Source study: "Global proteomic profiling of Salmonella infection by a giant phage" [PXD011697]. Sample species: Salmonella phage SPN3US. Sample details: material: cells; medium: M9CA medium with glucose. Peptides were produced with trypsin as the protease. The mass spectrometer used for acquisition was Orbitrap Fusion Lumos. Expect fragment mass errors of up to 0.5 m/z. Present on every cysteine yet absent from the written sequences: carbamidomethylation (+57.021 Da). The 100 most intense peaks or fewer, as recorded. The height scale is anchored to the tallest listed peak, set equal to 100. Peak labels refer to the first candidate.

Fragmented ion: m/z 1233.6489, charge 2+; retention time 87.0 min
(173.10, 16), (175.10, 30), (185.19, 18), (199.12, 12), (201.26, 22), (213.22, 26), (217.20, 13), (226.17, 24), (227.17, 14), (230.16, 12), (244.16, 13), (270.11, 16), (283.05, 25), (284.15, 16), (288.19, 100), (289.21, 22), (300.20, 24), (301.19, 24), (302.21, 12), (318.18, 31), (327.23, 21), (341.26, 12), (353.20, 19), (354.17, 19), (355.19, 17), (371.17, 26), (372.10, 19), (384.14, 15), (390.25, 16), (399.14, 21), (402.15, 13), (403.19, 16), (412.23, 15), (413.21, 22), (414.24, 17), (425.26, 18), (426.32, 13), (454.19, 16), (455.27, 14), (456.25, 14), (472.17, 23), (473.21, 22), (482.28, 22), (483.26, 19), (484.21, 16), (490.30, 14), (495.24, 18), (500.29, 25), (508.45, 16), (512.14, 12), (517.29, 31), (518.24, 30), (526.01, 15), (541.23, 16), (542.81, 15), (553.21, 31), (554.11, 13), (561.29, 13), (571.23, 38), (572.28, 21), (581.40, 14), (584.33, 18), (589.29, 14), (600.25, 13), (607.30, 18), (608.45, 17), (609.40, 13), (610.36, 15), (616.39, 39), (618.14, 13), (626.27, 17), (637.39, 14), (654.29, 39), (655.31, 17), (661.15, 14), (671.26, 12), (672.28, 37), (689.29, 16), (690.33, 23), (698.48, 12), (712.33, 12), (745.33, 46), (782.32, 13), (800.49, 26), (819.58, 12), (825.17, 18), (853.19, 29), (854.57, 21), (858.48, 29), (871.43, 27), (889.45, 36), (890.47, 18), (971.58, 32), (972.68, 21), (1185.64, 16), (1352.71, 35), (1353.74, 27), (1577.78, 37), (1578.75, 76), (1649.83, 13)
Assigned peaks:
  175.10 y1 +R
  403.19 y3 +DL
  517.29 y4 +N
  616.39 y5 +V
  745.33 y6 +E
  858.48 y7 +L
  971.58 y8 +L
  1352.71 y12
  1577.78 y14 +PQ
  825.17 y15 2+ +A
  201.26 b2 +SL
  518.24 b5 +SET
  589.29 b6 +A
  690.33 b7 +T
  889.45 b9 +QA
  270.11 b3-H2O
  399.14 b4-H2O
  571.23 b6-H2O
  672.28 b7-H2O
  871.43 b9-H2O
  173.10 a2
  490.30 a5
  561.29 a6
  288.19 y2 or b3
  500.29 y4-NH3 or b5-H2O
  890.47 b9 M+1
  972.68 y8 M+1
  1353.74 y12 M+1
Peptide: SLSETATQAPQPANVLLEVNDLR (confidence 0.99)
Elemental formula: C105H176N30O38; Theoretical neutral mass: 2465.2762 Da; Explained intensity: 38%; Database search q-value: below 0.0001; Neutral mass: 2465.283 Da